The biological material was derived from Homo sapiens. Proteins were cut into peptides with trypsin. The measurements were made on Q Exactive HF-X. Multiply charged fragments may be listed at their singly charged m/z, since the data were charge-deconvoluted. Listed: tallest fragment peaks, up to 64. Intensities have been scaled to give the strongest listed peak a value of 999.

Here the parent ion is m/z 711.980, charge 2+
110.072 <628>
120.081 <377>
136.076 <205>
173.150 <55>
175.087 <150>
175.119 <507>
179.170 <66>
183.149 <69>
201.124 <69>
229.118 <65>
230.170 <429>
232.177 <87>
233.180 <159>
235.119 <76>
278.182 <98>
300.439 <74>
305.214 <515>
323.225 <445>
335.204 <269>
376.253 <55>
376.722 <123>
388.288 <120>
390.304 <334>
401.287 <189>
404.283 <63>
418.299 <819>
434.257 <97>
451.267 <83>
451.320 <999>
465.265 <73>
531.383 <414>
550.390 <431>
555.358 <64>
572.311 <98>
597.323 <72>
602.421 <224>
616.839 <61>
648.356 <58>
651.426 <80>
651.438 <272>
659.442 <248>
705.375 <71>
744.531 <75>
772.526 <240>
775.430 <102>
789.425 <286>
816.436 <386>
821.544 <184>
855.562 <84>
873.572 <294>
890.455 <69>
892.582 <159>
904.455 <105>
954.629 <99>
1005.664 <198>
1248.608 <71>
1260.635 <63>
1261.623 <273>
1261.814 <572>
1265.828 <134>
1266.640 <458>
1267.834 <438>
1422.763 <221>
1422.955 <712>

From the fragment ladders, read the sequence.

The precursor m/z of 711.980 at charge 2+ translates to a neutral mass of 1421.945 Da.

y ions, from the C-terminus, starting at water plus a proton (19.018):
y1 451.320: +432.302 = K(+304.21)
y2 550.390: +99.070 = V
y3 651.438: +101.048 = T
y5 821.544: +170.106 = a gap, perhaps A + V, or G + L/I
y6 892.582: +71.038 = A
y7 1005.664: +113.082 = L/I
The gap from the last y ion to the whole peptide (MH+) is 417.29, which corresponds to L/I with the terminal +304.21

Take a proton (1.007) as the start and read the b series from the N-terminus:
b1 418.299: +417.292 = L/I with the terminal +304.21
b2 531.383: +113.084 = L/I
b3 602.421: +71.038 = A
b4 659.442: +57.021 = G
b5 772.526: +113.084 = L/I
b6 873.572: +101.046 = T
From the final b ion to the full peptide (MH+, water subtracted): 531.37 = a gap, perhaps K(+304.21) + V

The assignment is [TMTpro]-LLAGLTVK[TMTpro], and calculation gives its mass as 1421.947 Da. The mass differences alone cannot distinguish L from I.

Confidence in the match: very strong
Interpreted peaks: 451.320 y1 | 418.299 b1 | 1422.955 precursor | 305.214 intact tag | 550.390 y2 | 531.383 b2 | 390.304 a1 | 873.572 b6 | 651.438 y3 | 659.442 b4 | 772.526 b5 | 602.421 b3 | 1005.664 y7 | 821.544 y5 | 892.582 y6 | 954.629 b7-18 | 855.562 b6-18 | 744.531 a5